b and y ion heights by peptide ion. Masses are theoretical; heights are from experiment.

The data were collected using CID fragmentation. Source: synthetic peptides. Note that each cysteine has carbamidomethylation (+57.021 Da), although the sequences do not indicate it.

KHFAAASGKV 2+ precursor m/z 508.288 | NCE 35
444.240;100[y9++]  449.748;19[b9++]  887.473;19[y9]  750.414;16[y8]  231.140;8[y5++]
603.346;6[y7]  770.394;5[b8]  266.161;3[b2]  413.230;3[b3]  626.341;3[b6]
390.235;2[y4]  461.272;2[y5]  484.267;2[b4]  532.309;2[y6]  555.304;2[b5]
713.373;2[b7]  385.701;1[b8++]

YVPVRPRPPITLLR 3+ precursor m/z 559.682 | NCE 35
707.954;100[y12++]  751.964;60[b13++]  809.524;29[y7]  695.422;19[b12++]  405.266;17[y7++]
434.761;17[b7++]  531.843;14[y9++]  502.335;10[y4]  638.880;10[b11++]  175.119;7[y1]
615.361;7[b5]  712.414;7[b6]  868.515;7[b7]  263.139;5[b2]  356.739;3[y6++]
588.356;3[b10++]  659.427;3[y11++]

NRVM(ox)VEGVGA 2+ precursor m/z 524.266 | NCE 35
451.232;100[b8++]  479.742;50[b9++]  901.456;32[b8]  616.324;10[b5]  745.366;10[b6]
802.388;9[b7]  432.209;7[y5]  517.255;7[b4]  401.697;5[b7++]  303.166;4[y4]
777.381;3[y8]  246.145;2[y3]  271.151;2[b2]  370.220;2[b3]  531.277;2[y6]
678.313;1[y7]

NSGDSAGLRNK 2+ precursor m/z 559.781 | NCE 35
745.432;100[y7]  502.760;93[y10++]  459.244;55[y9++]  587.362;49[y5]  532.200;40[b6]
374.131;36[b4]  658.399;28[y6]  917.480;27[y9]  373.219;25[y7++]  417.257;24[y3]
530.341;23[y4]  858.406;19[b9]  972.449;17[b10]  202.082;15[b2]  860.458;15[y8]
461.163;13[b5]  486.728;12[b10++]  261.156;9[y2]  430.733;9[y8++]  429.707;8[b9++]
702.305;7[b8]  259.104;4[b3]  329.703;4[y6++]  589.221;4[b7]  294.185;3[y5++]
1004.512;3[y10]

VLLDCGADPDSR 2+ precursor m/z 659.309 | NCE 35
474.231;100[y4]  553.233;82[y10++]  844.387;72[b8]  992.374;64[y9]  589.258;48[y5]
717.316;47[y7]  877.347;44[y8]  1105.458;44[y10]  262.151;33[y2]  729.360;24[b7]
1056.467;22[b10]  441.271;18[b4]  601.301;15[b5]  213.160;14[b2]  439.177;13[y8++]
609.775;10[y11++]  326.244;9[b3]  496.691;3[y9++]  377.178;2[y3]  1143.499;2[b11]